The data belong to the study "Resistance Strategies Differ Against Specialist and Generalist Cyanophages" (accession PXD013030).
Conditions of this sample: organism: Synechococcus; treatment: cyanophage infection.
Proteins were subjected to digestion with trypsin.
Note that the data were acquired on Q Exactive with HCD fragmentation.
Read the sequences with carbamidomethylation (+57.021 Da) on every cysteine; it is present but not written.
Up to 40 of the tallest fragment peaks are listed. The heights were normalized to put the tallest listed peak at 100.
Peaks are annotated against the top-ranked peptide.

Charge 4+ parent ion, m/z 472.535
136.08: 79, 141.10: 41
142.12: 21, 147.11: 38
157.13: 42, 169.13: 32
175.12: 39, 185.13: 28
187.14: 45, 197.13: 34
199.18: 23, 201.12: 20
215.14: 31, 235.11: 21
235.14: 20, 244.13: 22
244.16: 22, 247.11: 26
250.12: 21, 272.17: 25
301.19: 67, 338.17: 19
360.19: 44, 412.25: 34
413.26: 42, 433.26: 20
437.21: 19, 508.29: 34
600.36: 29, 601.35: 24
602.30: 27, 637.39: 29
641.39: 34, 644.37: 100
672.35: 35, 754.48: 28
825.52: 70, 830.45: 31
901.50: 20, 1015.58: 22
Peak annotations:
* 147.11 = y1 +K
* 244.16 = y2 +P
* 412.25 = y4 +PA
* 641.39 = y6 +TK
* 754.48 = y7 +L
* 825.52 = y8 +A
* 413.26 = y8²⁺
* 601.35 = y11²⁺ +NYV
* 136.08 = imm. Y
Interpretation: IKPVTFNYVALTKPAPK
Confidence: 90%
Could also be: none
Molecular formula: C91H147N21O22; Theoretical neutral mass: 1886.1030 Da; Share of listed intensity explained: 27%; Bonds covered: 7 of 16; Measured neutral mass: 1886.111 Da; Cleavage: one end was not made by the enzyme